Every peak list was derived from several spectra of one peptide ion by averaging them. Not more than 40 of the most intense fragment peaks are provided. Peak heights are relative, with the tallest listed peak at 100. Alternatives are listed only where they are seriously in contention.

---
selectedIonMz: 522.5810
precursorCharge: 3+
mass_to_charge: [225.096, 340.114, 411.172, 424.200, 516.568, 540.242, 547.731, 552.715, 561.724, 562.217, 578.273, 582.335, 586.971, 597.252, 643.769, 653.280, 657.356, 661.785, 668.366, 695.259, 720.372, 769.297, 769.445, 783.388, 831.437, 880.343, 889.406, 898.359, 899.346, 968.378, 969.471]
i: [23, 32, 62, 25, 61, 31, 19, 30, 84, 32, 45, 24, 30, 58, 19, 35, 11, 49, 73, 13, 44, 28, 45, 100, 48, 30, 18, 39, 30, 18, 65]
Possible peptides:
1) HSWWWDSHISPK 99%
Mods: none
Share of listed intensity explained: 64%
Cleavages seen: 7 of 11
Order not fixed by the main ion series: H1-S2, S7-H8, I9-S10, P11-K12
Marked peaks:
ion	m/z
b2+	225.096
b3+	411.172
p-H2O+++	516.568
b8-H2O++	552.715
b8++	561.724
b8++ isotope	562.217
y9++	578.273
b4+	597.252
b10++	661.785
y6+	668.366
y7+	783.388
b6-H2O+	880.343
b6+	898.359
b6+ isotope	899.346
y8+	969.471

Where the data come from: Taxonomy: Zea mays. Precursors were fragmented using CID.